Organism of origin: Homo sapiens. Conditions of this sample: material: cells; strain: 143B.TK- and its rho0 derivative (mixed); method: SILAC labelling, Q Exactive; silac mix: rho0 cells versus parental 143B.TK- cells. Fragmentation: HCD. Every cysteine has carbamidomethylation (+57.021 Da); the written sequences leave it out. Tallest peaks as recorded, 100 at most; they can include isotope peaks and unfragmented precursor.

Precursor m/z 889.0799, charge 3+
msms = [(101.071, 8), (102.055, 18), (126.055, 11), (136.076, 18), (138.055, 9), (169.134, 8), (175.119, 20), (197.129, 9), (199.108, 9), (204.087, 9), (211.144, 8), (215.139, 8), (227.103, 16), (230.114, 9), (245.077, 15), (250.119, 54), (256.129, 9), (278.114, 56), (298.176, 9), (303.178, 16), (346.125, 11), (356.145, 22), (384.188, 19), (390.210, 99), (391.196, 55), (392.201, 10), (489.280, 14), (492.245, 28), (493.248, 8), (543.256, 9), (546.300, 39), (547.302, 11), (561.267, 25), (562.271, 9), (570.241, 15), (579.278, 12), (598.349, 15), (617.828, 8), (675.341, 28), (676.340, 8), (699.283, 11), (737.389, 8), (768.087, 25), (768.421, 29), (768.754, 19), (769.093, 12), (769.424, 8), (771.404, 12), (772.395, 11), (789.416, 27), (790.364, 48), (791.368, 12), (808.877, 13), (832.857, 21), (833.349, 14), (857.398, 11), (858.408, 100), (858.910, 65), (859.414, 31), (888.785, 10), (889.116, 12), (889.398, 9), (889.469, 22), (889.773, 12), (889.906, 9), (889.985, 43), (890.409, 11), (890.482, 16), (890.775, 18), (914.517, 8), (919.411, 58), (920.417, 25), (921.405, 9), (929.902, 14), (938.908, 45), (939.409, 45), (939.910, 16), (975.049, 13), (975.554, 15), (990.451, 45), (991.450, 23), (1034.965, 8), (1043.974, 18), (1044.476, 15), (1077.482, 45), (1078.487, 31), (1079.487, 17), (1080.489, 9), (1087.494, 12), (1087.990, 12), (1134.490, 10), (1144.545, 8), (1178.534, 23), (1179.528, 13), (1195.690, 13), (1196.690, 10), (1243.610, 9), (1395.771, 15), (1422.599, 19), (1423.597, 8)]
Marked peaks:
m/z 175.12: y1+ +R
m/z 303.18: y2+ +Q
m/z 390.21: y3+ +S
m/z 489.28: y4+ +V
m/z 546.30: y5+ +G
m/z 675.34: y6+ +E
m/z 790.36: y7+ +D
m/z 919.41: y8+ +E
m/z 990.45: y9+ +A
m/z 1077.48: y10+ +S
m/z 1178.53: y11+ +T
m/z 1422.60: y13+ +DE
m/z 938.91: y17++
m/z 1043.97: y19++ +PL
m/z 1087.49: y20++ +S
m/z 278.11: b2+ +NY
m/z 391.20: b3+ +L
m/z 492.25: b4+ +T
m/z 579.28: b5+ +S
m/z 789.42: b7+ +PL
m/z 1144.55: b10+ +PEE
m/z 1243.61: b11+ +V
m/z 929.90: y17-H2O++
m/z 1034.97: y19-H2O++
m/z 561.27: b5-H2O+
m/z 771.40: b7-H2O+
m/z 772.40: b7-NH3+
m/z 250.12: a2+
m/z 197.13: internal LT-H2O
m/z 199.11: internal PE-CO
m/z 211.14: internal PL
m/z 215.14: internal LT
m/z 227.10: internal PE
m/z 245.08: internal DE
m/z 298.18: internal SPL
m/z 346.13: internal DET
m/z 356.15: internal PEE
m/z 570.24: internal PEEVD
m/z 699.28: internal PEEVDE
m/z 101.07: imm Q
m/z 102.06: imm E
m/z 136.08: imm Y
m/z 392.20: b3+ M+1
m/z 493.25: b4+ M+1
m/z 547.30: y5+ M+1
m/z 562.27: b5-H2O+ M+1
m/z 676.34: y6+ M+1
m/z 791.37: y7+ M+1
m/z 920.42: y8+ M+1
m/z 939.41: y17++ M+1
m/z 939.91: y17++ M+2
m/z 991.45: y9+ M+1
m/z 1044.48: y19++ M+1
m/z 1078.49: y10+ M+1
m/z 1079.49: y10+ M+2
m/z 1080.49: y10+ M+3
m/z 1087.99: y20++ M+1
m/z 1179.53: y11+ M+1
m/z 1423.60: y13+ M+1
Proposed peptide: NYLTSPLPEEVDETSAEDEGVSQR
Posterior probability: 99%
Mods: none; Error: +5.3 ppm; Protein: Chloride intracellular channel protein 1 (CLIC1, O00299); Stretches of unproven order: N1-Y2, P6-L7, P8-E10, D12-E13